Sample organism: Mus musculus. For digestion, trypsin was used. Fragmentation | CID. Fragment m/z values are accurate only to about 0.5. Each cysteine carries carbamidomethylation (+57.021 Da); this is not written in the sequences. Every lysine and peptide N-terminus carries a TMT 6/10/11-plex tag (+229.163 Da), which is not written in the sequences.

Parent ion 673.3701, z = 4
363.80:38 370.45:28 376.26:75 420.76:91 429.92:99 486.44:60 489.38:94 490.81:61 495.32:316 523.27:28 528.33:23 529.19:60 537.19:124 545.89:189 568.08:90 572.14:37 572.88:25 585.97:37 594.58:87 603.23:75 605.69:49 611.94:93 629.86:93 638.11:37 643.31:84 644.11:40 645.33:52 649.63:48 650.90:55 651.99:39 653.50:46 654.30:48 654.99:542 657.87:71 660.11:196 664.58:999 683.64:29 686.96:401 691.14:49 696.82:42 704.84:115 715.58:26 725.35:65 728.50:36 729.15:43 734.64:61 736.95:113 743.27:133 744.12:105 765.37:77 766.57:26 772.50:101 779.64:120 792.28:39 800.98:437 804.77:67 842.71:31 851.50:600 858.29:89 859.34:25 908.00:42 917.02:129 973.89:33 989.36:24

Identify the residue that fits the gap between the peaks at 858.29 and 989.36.
The separation is 131.07, consistent with methionine (M) at residue mass 131.04.

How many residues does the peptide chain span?
The peptide has 19 residues.

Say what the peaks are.
- y1, 376.26
- y2, 489.38
- y8(2+), 629.86
- y9(2+), 686.96
- y10(2+), 743.27
- y11(2+), 800.98
- y12(2+), 851.50
- y12(3+), 568.08
- y13(2+), 917.02
- y14(2+), 973.89
- b3, 529.19
- b4, 643.31
- b6, 858.29
- b7, 989.36
- b7(2+), 495.32
- b10(2+), 660.11
- b2 or b6(2+), 429.92
- b4 isotope, 644.11
- b6 isotope, 859.34

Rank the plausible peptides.
VTVNTNMTDLNDYLQHILK
Confidence in the match: 0.99
Also possible: nothing close

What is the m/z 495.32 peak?
At m/z 495.32: b7(2+), corresponding to the first 7 residues (VTVNTNM), charge 2+.

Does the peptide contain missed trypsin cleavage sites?
None present.